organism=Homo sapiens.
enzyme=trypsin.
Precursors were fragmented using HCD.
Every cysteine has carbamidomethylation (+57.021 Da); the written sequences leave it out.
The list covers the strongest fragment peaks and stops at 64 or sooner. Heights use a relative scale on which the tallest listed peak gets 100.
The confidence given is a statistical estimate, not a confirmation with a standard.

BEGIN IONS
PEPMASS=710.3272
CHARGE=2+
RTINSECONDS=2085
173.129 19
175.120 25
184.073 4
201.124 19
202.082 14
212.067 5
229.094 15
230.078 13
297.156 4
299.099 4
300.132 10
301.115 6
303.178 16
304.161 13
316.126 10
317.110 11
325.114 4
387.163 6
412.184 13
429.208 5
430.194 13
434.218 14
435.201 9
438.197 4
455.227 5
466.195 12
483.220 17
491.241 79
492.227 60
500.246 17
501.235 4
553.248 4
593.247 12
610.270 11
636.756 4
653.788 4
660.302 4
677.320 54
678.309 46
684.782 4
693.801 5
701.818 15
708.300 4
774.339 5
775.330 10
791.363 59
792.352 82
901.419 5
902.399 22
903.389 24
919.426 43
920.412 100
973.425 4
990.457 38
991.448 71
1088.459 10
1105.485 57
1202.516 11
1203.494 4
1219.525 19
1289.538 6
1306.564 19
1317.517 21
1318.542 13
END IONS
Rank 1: LSNN(deam)AQNWGMQR [0.35] or LSNNAQ(deam)NWGMQR [0.30] or LSNNAQN(deam)WGMQR [0.25]
Neutral mass: 1418.640 Da
Annotated peaks (first sequence):
mz,ion
173.129,a(2)
175.120,y(1)
184.073,internal-SN-H2O
201.124,b(2)
202.082,internal-SN
230.078,internal-NN(deam)
297.156,b(3)-H2O
299.099,internal-SNN(deam)-H2O
301.115,internal-NN(deam)A
303.178,y(2)
317.110,internal-SNN(deam)
412.184,b(4)-H2O
430.194,b(4)
434.218,y(3)
483.220,b(5)-H2O
491.241,y(4)
501.235,b(5)
553.248,y(9)++
610.270,y(10)++
653.788,y(11)++
660.302,y(5)-NH3
677.320,y(5)
701.818,prec-NH3++
774.339,y(6)-NH3
791.363,y(6)
902.399,y(7)-NH3
919.426,y(7)
973.425,y(8)-NH3
990.457,y(8)
1088.459,y(9)-NH3
1105.485,y(9)
1202.516,y(10)-NH3
1219.525,y(10)
1289.538,y(11)-NH3
1306.564,y(11)